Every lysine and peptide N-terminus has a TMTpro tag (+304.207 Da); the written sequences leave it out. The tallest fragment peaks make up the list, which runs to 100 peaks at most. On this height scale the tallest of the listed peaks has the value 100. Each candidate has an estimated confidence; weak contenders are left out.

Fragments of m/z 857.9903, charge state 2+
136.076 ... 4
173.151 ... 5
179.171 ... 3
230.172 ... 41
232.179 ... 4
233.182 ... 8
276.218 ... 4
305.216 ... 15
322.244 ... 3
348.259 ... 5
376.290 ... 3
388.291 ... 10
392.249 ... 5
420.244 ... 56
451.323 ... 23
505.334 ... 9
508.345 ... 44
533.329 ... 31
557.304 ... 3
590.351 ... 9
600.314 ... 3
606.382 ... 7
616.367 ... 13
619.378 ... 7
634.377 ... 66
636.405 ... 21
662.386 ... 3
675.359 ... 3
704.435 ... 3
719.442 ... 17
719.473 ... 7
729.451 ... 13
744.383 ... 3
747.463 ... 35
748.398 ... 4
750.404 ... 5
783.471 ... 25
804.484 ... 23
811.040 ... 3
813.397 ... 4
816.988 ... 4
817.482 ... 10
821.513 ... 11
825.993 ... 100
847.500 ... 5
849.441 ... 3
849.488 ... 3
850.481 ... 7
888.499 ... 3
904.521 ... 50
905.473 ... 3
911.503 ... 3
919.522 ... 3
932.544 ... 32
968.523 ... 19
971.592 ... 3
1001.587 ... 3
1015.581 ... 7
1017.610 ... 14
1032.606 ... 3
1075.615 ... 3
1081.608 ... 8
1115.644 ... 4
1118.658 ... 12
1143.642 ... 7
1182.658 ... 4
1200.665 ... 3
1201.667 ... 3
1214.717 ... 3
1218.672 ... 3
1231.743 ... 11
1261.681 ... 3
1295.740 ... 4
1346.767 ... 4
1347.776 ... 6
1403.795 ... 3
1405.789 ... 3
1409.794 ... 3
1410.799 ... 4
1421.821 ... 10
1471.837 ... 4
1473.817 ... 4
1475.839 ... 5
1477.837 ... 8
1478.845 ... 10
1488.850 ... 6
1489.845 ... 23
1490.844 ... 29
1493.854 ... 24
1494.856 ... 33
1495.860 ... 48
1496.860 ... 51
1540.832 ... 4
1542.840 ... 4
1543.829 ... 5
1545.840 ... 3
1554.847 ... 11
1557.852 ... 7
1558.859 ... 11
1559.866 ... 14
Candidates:
- DLTIGQM[Oxidation]QGK (99%)
Calculated monoisotopic mass: 1713.9581 Da
Error: +4.7 ppm
Matched intensity: 54%
Bond coverage: 9 of 9
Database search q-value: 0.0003
Protein match: Protein phosphatase methylesterase 1 (Ppme1, Q8BVQ5)
Residues: 329-338
Protein's organism: Mus musculus
Measured neutral mass: 1713.966 Da
Order not fixed by the main ion series: none
Peaks accounted for: cleaved tag (305.216), a1 (392.249), b1 (420.244), y1 (451.323), a2 (505.334), y2 (508.345), b2 (533.329), a3 (606.382), b3-H2O (616.367), y3-NH3 (619.378), b3 (634.377), y3 (636.405), y4-CH4SO (719.442), b4-H2O (729.451), b4 (747.463), b5 (804.484), prec-CH4SO(2+) (825.993), y5-CH4SO (847.500), y6-CH4SO (904.521), y5 (911.503), b6 (932.544), y6 (968.523), b7-CH4SO (1015.581), y7-CH4SO (1017.610), y7 (1081.608), y8-CH4SO (1118.658), b8-CH4SO (1143.642), y8 (1182.658), b9-CH4SO (1200.665), b9-CH4SO iso1 (1201.667), y9-CH4SO (1231.743), y9 (1295.740)

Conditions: The sample was prepared from Mus musculus. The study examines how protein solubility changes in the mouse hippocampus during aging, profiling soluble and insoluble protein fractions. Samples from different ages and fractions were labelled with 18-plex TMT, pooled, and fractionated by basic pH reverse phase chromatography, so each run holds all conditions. Sample details: run type: fraction series; material: hippocampus; fraction: 1. Digestion protease: trypsin. Recorded with HCD fragmentation (instrument: Orbitrap Exploris 480).